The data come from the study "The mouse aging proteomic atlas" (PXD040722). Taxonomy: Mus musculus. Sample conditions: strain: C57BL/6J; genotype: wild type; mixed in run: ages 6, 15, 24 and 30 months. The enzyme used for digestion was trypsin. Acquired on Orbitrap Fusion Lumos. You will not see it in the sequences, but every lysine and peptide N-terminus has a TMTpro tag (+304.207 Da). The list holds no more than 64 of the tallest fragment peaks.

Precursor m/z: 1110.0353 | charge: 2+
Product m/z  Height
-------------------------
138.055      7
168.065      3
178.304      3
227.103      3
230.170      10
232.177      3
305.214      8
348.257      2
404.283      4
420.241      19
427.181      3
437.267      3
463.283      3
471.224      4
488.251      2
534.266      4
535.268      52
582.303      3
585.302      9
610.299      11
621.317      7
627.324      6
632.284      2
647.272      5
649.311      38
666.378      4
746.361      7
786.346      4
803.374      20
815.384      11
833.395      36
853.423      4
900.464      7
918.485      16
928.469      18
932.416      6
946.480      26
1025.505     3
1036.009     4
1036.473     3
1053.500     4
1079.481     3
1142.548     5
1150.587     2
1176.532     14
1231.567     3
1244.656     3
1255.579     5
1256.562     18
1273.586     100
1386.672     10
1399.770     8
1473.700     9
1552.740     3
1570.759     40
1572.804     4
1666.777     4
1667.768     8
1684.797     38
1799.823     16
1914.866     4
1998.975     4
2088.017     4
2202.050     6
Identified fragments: {"internal PE": 227.10, "intact tag": 305.21, "b1": 420.24, "internal PEAE": 427.18, "internal PPFE": 471.22, "b2": 535.27, "a3": 621.32, "internal PPFER": 627.32, "b3-NH3": 632.28, "y6": 647.27, "b3": 649.31, "b4": 746.36, "y7-NH3": 786.35, "y7": 803.37, "b5-H2O": 815.38, "b5": 833.40, "a6": 918.49, "b6-H2O": 928.47, "y8": 932.42, "b6": 946.48, "y9": 1079.48, "y10": 1176.53, "y11-H2O": 1255.58, "y11-NH3": 1256.56, "y11": 1273.59, "y12": 1386.67, "y13": 1473.70, "y14-H2O": 1552.74, "y14": 1570.76, "b11": 1572.80, "y15-H2O": 1666.78, "y15-NH3": 1667.77, "y15": 1684.80, "y16": 1799.82, "b15": 1998.98}
Proposed peptide: DDNPSLPPFERPEAEAM [confident]
Monoisotopic mass: 2218.0537 Da
Intensity explained: 81%
Cleavages seen: 12 of 16
Species: Mus musculus
Measured neutral mass: 2218.056 Da
Order taken from the database: P12-E15, A16-M17